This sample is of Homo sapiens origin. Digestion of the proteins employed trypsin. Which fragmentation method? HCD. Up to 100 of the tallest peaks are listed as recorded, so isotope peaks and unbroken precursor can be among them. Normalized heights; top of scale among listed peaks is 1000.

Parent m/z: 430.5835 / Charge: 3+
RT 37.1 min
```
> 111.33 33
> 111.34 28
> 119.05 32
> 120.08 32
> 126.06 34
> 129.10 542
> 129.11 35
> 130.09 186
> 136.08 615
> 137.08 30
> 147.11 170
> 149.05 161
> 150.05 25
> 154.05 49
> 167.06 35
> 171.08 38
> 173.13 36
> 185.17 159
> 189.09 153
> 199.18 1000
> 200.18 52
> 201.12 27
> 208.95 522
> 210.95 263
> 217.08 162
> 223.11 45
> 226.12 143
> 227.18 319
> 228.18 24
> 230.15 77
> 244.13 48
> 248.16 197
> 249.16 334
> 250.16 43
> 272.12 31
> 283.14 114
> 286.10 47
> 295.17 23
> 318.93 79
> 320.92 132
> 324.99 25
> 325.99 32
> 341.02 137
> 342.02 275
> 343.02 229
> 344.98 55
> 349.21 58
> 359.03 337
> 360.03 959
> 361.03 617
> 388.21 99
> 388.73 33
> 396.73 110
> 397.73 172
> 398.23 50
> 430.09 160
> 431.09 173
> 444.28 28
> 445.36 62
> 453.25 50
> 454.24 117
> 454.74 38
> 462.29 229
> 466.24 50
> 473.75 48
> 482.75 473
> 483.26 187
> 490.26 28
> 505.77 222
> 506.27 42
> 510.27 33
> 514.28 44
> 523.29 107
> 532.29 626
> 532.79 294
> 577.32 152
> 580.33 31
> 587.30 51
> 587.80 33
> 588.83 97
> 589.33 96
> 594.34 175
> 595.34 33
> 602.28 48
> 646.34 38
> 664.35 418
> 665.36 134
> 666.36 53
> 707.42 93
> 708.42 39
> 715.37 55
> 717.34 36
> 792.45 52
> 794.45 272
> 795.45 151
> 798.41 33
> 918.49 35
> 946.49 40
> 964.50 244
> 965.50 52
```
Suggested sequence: LLVGN[Deamidated]KSDLTTK
Probability: 99%
Modified residues: deamidation on N5
Formula: C56H100N14O20
Explained intensity: 43%
Precursor neutral mass: 1288.729 Da
Residues the ladder does not order: none
Interpreted peaks:
199.18 → a2
532.29 → y10^2
129.10 → y1-H2O
482.75 → y9^2
664.35 → y6
227.18 → b2
532.79 → y10^2 isotope
964.50 → y9
462.29 → y4
248.16 → y2
483.26 → y9^2 isotope
130.09 → y1-NH3
147.11 → y1
577.32 → y5
665.36 → y6 isotope
454.24 → y8^2
396.73 → y7^2
523.29 → y10-H2O^2
388.21 → y7-NH3^2
588.83 → y11^2
589.33 → y11^2 isotope
230.15 → y2-H2O
349.21 → y3
666.36 → y6 2nd isotope
200.18 → a2 isotope
792.45 → y7
965.50 → y9 isotope
473.75 → y9-H2O^2
946.49 → y9-H2O
646.34 → y6-H2O
454.74 → y8^2 isotope
272.12 → int VGN[Deamidated]
444.28 → y4-H2O
228.18 → b2 isotope